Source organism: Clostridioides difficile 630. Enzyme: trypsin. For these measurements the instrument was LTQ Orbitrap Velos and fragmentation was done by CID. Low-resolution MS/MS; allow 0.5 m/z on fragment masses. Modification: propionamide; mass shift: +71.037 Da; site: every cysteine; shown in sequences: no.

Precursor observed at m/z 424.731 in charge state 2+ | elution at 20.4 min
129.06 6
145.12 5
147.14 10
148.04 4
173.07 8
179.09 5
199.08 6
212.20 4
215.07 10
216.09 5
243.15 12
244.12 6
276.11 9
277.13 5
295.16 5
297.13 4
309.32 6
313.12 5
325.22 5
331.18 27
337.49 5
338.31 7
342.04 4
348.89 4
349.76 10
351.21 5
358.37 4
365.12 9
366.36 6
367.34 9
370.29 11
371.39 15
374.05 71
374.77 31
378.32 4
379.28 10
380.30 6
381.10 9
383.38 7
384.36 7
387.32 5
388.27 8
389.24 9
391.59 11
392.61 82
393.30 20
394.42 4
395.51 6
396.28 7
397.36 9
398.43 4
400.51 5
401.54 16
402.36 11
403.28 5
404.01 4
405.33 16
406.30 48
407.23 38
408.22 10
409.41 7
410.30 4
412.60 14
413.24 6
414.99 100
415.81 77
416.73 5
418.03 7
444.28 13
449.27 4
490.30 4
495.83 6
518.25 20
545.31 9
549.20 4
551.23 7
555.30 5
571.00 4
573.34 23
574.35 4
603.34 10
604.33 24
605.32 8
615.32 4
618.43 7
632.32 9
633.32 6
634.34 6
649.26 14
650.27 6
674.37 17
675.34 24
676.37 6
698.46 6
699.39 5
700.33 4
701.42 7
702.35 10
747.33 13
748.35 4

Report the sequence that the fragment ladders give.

The precursor, m/z 424.731 with charge state 2+, has neutral mass 847.447 Da.

Start at 19.018 (water plus a proton) and follow the y series from the C-terminus:
y1 147.14: +128.12 = K/Q
y3 331.18: +184.04 = possibly A + L/I, or P + S
y4 444.28: +113.10 = L/I
y5 573.34: +129.06 = E
y6 701.42: +128.08 = K/Q
The last y ion falls 147.03 short of MH+, which corresponds to possibly F, or M(+15.99)

Stepping through the b ions from the N-terminus, beginning from a proton (1.007):
b2 276.11: +275.10 = possibly C(+71.04) + T, or F + K/Q, or K/Q + M(+15.99)
b3 405.33: +129.22 = E
b4 518.25: +112.92 = L/I
b5 615.32: +97.07 = P
b6 702.35: +87.03 = S
Taking water and the last b ion from MH+ leaves 128.09 = K/Q

So far the sequence reads <147.03>(K/Q)ELPS(K/Q), with masses in place of the unread parts. L stands for leucine or isoleucine, which have the same mass.

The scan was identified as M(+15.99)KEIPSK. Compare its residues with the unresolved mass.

M(+15.99) weighs 147.035, for the gap of 147.03.
The peptide's calculated mass is 847.447 Da.

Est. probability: 0.99
Annotation: y(1) (147.14), y(3) (331.18), y(4) (444.28), y(5) (573.34), y(6) (701.42), b(2) (276.11), b(3) (405.33), b(4) (518.25), b(5) (615.32), b(6) (702.35), y(1)-H2O (129.06), y(5)-H2O (555.30), a(6) (674.37), y(5) 13C (574.35)